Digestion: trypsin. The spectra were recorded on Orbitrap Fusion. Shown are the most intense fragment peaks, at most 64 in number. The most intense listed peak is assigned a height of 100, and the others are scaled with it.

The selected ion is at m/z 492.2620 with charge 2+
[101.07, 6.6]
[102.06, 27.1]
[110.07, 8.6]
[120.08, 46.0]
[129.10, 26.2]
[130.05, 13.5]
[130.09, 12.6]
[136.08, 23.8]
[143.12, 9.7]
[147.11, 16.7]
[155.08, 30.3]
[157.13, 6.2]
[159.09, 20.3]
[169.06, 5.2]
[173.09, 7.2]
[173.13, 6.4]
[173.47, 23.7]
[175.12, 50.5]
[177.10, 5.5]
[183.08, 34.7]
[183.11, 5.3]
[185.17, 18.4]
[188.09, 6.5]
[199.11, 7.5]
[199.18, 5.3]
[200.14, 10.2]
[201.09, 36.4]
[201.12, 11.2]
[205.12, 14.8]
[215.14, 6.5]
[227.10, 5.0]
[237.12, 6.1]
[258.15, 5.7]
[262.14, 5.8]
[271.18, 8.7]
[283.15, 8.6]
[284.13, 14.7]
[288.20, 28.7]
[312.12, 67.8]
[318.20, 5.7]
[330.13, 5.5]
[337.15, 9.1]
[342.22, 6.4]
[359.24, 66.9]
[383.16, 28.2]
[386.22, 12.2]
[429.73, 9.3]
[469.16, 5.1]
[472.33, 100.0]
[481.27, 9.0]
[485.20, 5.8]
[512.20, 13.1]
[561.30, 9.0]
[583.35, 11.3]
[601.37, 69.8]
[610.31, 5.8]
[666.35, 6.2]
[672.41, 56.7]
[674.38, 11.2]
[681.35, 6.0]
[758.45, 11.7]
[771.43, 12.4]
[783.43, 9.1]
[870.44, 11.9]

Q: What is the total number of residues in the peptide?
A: Peptide length = 9 residues.

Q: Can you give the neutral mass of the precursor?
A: 982.509 Da, where the mass equals 2 times (m/z − 1.00728).

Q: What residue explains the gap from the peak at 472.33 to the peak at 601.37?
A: The step is 129.04; glutamate (E) has residue mass 129.04 and matches it.

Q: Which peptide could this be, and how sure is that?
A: (pyro)-QAEAELALR (99%)

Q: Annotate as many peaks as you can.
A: Q immonium 101.07; E immonium 102.06; a2 155.08; internal AE-CO 173.09; y1 175.12; b2 183.08; internal AE 201.09; y2-NH3 271.18; a3 284.13; y2 288.20; b3 312.12; internal EAE 330.13; y3-NH3 342.22; y3 359.24; b4 383.16; y4 472.33; b5 512.20; y5-H2O 583.35; y5 601.37; y6 672.41; y7-H2O 783.43

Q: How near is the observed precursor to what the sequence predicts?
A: By calculation the m/z is 492.2615, which means an error of +1.1 ppm.

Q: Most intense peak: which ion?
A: m/z 472.33 is labelled y4, which refers to the last 4 residues (LALR), charge 1+.